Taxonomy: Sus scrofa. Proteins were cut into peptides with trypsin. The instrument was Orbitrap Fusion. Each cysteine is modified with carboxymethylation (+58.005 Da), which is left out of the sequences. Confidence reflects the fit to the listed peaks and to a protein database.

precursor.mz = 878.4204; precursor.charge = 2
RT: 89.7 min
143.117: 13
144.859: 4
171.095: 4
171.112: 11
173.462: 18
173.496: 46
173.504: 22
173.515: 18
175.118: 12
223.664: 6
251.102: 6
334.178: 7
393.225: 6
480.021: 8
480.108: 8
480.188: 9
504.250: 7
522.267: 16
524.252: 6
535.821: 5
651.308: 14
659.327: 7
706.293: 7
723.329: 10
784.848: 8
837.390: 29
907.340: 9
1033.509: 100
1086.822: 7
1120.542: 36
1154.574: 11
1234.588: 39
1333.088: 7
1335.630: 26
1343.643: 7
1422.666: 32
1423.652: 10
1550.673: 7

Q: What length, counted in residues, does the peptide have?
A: The peptide has 15 residues.

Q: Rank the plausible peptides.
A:
1. AVYSTNSPVWEEAFR (99%)

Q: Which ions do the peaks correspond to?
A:
ion	m/z
y_8	1033.509
b_11	1234.588
y_9	1120.542
y_12	1422.666
y_6	837.390
y_11	1335.630
y_4	522.267
y_5	651.308
a_2	143.117
y_1	175.118
b_2	171.112
b_7	723.329
y_13-NH3^2	784.848
b_5-H2O	504.250
b_3	334.178
YS internal	251.102
y_3	393.225

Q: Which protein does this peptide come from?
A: Extended synaptotagmin-1 (ESYT1, A0A8D0X5S8), residues 524 to 538 (shared; other genes: 16).

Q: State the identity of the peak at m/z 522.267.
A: mz=522.267; ion=y_4; description=the last 4 residues (EAFR), charge 1+